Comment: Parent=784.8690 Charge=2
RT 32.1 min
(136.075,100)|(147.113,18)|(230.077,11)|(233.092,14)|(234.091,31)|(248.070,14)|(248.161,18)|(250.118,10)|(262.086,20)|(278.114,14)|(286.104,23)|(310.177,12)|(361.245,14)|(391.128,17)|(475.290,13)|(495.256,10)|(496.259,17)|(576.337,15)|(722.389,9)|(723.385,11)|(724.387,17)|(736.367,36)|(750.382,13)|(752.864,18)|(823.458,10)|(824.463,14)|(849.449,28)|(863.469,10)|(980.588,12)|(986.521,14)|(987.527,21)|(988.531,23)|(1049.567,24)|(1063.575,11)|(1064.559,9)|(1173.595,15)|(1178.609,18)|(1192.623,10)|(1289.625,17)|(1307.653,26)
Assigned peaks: 147.113 = y1; 248.161 = y2; 361.245 = y3; 475.290 = y4; 576.337 = y5; 736.367 = y6; 849.449 = y7; 1049.567 = y9; 1178.609 = y10; 1307.653 = y11; 262.086 = b2; 391.128 = b3; 234.091 = a2
ID: SC(+71.04)EESLIC(+57.02)TNLTK
Reliability: 75%

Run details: The biological material was derived from Flavobacterium johnsoniae UW101. Sample details: strain: UW101; extract: SDS-PAGE gel bands, trypsin digest. Digested with trypsin. Mass spectrometer: Orbitrap Fusion Lumos.